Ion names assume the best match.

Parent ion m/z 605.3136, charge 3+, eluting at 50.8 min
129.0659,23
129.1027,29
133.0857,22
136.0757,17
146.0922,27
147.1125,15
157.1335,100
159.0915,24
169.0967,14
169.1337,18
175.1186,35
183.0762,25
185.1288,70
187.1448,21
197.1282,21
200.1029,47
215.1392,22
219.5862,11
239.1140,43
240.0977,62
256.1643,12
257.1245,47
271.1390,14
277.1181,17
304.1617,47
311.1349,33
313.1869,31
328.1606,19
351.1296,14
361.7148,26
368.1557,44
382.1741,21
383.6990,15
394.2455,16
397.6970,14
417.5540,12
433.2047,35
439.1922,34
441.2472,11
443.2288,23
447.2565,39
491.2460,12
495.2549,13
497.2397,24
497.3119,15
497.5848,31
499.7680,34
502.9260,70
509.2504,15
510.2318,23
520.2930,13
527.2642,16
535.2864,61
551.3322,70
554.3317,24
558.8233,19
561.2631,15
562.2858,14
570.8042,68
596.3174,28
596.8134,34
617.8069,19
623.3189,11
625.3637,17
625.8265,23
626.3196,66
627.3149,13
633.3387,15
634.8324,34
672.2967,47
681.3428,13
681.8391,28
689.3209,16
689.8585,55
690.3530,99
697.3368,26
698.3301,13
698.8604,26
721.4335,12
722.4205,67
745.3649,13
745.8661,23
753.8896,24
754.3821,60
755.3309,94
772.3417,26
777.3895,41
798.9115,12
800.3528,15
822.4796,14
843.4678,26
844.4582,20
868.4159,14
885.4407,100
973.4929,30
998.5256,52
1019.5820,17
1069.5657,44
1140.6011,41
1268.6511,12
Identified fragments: 175.12 [y1]; 304.16 [y2]; 433.20 [y3]; 561.26 [y4]; 689.32 [y5]; 439.19 [y6(2+)]; 623.32 [y10(2+)]; 185.13 [b2]; 313.19 [b3]; 441.25 [b4]; 672.30 [y5-NH3]; 157.13 [a2]
Match: LAQQQAALLM[Carbamidomethyl]QQEER
ID confidence: tentative

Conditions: Sample: Homo sapiens. Digestion was done with trypsin. Spectra were recorded on Q Exactive HF using HCD fragmentation.